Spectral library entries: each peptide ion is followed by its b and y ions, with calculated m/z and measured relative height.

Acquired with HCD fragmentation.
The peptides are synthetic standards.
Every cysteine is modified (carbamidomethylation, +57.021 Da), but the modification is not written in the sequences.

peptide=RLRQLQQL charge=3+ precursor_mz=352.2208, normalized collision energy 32
(132.102 28.0) [y1]
(213.650 11.0) [b3++]
(277.680 58.0) [b4++]
(334.222 100.0) [b5++]
(398.251 67.0) [b6++]
(426.294 13.0) [b3]
(462.280 14.0) [b7++]

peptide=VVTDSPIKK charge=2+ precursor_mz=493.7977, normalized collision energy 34
(147.113 4.0) [y1]
(199.144 25.0) [b2]
(275.208 11.0) [y2]
(300.192 1.0) [b3]
(394.729 8.0) [y7++]
(444.263 8.0) [y8++]
(485.345 12.0) [y4]
(572.377 26.0) [y5]
(687.404 14.0) [y6]
(788.451 100.0) [y7]
(887.520 15.0) [y8]

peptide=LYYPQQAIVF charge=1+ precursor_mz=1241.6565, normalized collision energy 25
(277.155 4.0) [b2]
(440.218 5.0) [b3]
(537.271 2.0) [b4]
(577.334 6.0) [y5]
(665.329 7.0) [b5]
(793.388 24.0) [b6]
(802.446 100.0) [y7]
(864.425 69.0) [b7]
(965.509 37.0) [y8]
(977.509 78.0) [b8]
(1076.578 47.0) [b9]

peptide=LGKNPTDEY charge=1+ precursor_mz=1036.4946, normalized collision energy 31
(171.113 5.0) [b2]
(182.081 1.0) [y1]
(299.208 11.0) [b3]
(311.124 3.0) [y2]
(413.251 69.0) [b4]
(426.151 5.0) [y3]
(510.303 4.0) [b5]
(527.198 5.0) [y4]
(611.351 6.0) [b6]
(624.251 100.0) [y5]
(726.378 14.0) [b7]
(738.294 16.0) [y6]
(855.421 20.0) [b8]
(866.389 8.0) [y7]
(923.411 6.0) [y8]